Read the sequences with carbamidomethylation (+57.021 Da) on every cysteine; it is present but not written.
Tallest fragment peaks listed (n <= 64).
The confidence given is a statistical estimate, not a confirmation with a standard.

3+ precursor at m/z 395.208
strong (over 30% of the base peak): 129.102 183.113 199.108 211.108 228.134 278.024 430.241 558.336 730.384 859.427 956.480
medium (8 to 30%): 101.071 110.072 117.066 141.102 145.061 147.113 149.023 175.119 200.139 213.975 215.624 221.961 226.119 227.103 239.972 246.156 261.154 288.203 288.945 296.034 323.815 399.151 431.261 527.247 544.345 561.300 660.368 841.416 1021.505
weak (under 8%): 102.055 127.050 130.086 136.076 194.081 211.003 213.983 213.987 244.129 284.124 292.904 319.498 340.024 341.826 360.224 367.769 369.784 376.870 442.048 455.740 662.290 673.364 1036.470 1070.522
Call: LNPEGDKPSAR, 0.99
Modifications: none
Molecular formula: C49H82N16O18
Explained intensity: 51%
Backbone bonds with an ion: 9 of 10
Residues the ladder does not order: P8-S9
Peak identities: 102.055 [imm(E)] | 175.119 [y1+] | 199.108 [internal PE-CO] | 200.139 [a2+] | 211.108 [b2-NH3+] | 215.624 [y4++] | 227.103 [internal PE] | 228.134 [b2+] | 244.129 [internal DK] | 246.156 [y2+] | 284.124 [internal PEG] | 319.498 [y9+++] | 399.151 [internal PEGD] | 430.241 [y4+] | 527.247 [y10-NH3++] | 558.336 [y5+] | 673.364 [y6+] | 730.384 [y7+] | 841.416 [y8-H2O+] | 859.427 [y8+] | 956.480 [y9+] | 1070.522 [y10+]

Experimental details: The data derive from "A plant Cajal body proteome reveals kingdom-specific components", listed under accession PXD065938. The sample was prepared from Nicotiana benthamiana. Experimental condition: material: leaf; extract: streptavidin-enriched biotinylated proteins; treatment: biotin labelling; method: Q Exactive HF, top7; pooled peak list. The protein sample was treated with trypsin for digestion. Fragment peaks have been charge-reduced to 1+ wherever their charge could be determined.